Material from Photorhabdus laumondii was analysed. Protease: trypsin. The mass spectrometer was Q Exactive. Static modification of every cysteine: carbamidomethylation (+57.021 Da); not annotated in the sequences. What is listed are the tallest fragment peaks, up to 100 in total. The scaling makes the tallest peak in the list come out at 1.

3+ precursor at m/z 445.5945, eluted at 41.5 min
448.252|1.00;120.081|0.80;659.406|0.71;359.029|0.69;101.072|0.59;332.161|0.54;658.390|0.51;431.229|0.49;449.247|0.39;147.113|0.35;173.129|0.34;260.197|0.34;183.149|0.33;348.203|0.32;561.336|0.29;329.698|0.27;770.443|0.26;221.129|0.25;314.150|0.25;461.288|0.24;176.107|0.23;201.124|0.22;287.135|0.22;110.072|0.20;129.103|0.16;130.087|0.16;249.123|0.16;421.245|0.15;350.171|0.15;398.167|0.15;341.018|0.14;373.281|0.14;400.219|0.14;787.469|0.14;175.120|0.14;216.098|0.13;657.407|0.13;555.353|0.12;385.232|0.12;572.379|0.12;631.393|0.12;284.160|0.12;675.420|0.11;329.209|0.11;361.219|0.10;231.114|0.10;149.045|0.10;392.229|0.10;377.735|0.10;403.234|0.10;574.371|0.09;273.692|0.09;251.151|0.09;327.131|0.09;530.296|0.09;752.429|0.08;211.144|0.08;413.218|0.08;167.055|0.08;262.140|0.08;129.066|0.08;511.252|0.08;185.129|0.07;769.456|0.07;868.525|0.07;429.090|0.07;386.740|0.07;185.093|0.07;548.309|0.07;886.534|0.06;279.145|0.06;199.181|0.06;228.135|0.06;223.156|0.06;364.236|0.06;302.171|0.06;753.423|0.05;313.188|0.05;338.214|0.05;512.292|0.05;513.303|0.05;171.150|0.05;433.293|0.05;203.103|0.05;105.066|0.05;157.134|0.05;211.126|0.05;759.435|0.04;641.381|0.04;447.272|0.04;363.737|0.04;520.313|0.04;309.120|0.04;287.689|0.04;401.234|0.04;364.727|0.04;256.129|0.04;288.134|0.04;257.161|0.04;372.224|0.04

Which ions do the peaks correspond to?
Q immonium at 101.07, F immonium at 120.08, y_1-H2O at 129.10, y_1-NH3 at 130.09, y_1 at 147.11, a_2 at 221.13, b_2-H2O at 231.11, b_2 at 249.12, y_2 at 260.20, int(TTV-H2O) at 284.16, int(SQA) at 287.14, int(SQA) isotope at 288.13, int(TTV) at 302.17, int(QAL) at 313.19, y_9+++ at 329.21, b_3-H2O at 332.16, b_3 at 350.17, y_3 at 373.28, y_7-H2O++ at 385.23, int(SQAL) at 400.22, int(TTVV) at 401.23, b_4-H2O at 431.23, a_5 at 520.31, b_5-H2O at 530.30, b_5 at 548.31, y_5-NH3 at 555.35, y_5 at 572.38, y_6 at 659.41, y_7-H2O at 769.46, y_7-NH3 at 770.44, y_7 at 787.47, y_8-H2O at 868.53, y_8 at 886.53

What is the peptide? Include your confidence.
* FTTVVQSQALLK (firm)